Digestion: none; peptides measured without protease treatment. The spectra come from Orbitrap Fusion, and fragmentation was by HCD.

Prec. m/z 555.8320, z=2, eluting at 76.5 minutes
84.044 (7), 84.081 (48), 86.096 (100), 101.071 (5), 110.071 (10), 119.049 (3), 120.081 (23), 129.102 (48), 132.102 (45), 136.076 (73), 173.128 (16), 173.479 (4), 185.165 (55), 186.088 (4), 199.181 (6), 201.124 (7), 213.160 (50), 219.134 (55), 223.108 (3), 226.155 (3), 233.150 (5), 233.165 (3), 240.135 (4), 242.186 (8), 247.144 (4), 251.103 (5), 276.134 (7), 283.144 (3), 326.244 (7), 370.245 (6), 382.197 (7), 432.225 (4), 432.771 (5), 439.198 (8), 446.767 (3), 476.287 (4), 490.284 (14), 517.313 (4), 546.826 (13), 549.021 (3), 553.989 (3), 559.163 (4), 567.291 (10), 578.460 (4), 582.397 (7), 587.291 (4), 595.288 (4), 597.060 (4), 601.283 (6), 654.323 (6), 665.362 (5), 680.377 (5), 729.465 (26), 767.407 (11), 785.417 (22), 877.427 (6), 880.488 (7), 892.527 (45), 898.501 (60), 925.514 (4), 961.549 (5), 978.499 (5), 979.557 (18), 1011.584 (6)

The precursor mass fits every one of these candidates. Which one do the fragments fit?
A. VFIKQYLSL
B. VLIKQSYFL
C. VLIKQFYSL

Answer: C

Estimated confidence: 0.99
Fragment assignments: 84.044 is immonium Q-NH3, 84.081 is immonium K-NH3, 86.096 is immonium L/I, 101.071 is immonium Q, 120.081 is immonium F, 132.102 is y1, 136.076 is immonium Y, 185.165 is a2, 201.124 is y2-H2O, 213.160 is b2, 219.134 is y2, 223.108 is int(YS-CO), 242.186 is int(IK), 251.103 is int(YS), 276.134 is int(QF), 326.244 is b3, 370.245 is int(IKQ), 382.197 is y3, 439.198 is int(QFY), 446.767 is b7^2+, 490.284 is b8^2+, 517.313 is int(IKQF), 546.826 is prec-H2O^2+, 567.291 is int(KQFY), 582.397 is b5, 729.465 is b6, 767.407 is y6-H2O, 785.417 is y6, 880.488 is y7-H2O, 892.527 is b7, 898.501 is y7, 961.549 is b8-H2O, 979.557 is b8, 1011.584 is y8